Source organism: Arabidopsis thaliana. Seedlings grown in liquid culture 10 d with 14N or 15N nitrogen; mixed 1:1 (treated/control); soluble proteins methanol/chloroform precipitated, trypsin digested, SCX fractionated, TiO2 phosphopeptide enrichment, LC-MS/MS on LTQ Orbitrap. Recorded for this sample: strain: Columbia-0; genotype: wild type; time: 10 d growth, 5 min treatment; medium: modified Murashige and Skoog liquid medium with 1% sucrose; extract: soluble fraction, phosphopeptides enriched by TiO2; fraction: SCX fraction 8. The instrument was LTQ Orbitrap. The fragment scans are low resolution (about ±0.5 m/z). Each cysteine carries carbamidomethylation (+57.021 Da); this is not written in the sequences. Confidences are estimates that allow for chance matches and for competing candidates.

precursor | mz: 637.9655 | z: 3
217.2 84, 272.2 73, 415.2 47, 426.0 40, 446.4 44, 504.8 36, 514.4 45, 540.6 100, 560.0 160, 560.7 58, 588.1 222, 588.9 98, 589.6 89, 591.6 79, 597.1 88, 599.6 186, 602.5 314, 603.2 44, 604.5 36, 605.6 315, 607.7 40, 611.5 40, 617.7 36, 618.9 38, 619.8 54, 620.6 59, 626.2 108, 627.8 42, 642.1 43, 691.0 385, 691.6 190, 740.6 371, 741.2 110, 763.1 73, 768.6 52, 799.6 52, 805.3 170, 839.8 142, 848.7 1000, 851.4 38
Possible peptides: {"TDSEVTSLAASSPARS[Phospho]PR": "leaning", "TDSEVTSLAASS[Phospho]PARSPR": "doubtful"}
Measured neutral mass: 1910.875 Da
Peak labels for the first candidate: 272.2 y(2), 504.8 y(9)^2+, 540.6 y(10)^2+, 597.1 y(11)^2+, 691.0 y(13)^2+, 740.6 y(14)^2+, 805.3 y(15)^2+, 848.7 y(16)^2+, 588.1 y(11)-H2O^2+, 591.6 y(12)-H3PO4^2+, 642.1 y(13)-H3PO4^2+, 799.6 y(16)-H3PO4^2+, 415.2 b(4)-H2O, 514.4 b(5)-H2O, 217.2 b(2) or b(4)^2+, 605.6 prec-H3PO4^3+